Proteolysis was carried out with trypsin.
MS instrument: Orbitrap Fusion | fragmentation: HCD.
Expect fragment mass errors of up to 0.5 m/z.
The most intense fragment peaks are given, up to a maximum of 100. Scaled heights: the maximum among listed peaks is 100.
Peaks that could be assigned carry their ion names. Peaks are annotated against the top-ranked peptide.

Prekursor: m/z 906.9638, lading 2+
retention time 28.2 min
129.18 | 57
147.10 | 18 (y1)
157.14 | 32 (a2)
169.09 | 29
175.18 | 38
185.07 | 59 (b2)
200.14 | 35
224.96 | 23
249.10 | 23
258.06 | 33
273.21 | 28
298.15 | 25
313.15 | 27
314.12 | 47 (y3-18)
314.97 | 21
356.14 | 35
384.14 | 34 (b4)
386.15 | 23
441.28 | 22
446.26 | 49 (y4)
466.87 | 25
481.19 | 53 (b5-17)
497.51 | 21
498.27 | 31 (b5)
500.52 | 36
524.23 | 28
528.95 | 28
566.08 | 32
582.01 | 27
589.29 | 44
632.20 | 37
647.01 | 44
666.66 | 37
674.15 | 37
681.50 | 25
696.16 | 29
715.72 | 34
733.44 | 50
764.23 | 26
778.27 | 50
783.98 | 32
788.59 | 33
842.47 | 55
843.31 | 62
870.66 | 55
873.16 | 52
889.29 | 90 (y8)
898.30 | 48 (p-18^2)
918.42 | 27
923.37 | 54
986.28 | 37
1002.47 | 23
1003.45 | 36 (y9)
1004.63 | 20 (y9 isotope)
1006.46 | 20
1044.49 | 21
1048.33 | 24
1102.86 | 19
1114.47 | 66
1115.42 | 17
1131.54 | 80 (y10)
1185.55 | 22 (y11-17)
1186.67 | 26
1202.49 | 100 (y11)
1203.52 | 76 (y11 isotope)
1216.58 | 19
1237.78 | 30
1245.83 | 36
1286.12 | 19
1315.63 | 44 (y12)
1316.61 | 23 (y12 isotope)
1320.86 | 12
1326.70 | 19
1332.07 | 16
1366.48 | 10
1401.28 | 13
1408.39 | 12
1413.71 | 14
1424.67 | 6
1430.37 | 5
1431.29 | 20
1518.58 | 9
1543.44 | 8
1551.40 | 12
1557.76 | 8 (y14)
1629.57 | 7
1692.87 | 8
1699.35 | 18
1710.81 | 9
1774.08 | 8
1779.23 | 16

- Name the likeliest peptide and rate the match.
    IAAQNLAQNTNIDNGQK	99%

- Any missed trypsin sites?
  There are none.

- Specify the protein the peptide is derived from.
  Mediator of RNA polymerase II transcription subunit 29 (med29, Q66KX4), residues 67 to 83.

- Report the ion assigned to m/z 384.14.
  The ion b4 gives the peak at m/z 384.14; it corresponds to the first 4 residues (IAAQ), charge 1+.

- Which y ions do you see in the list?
  y1, y4, y8, y9, y10, y11, y12 and y14.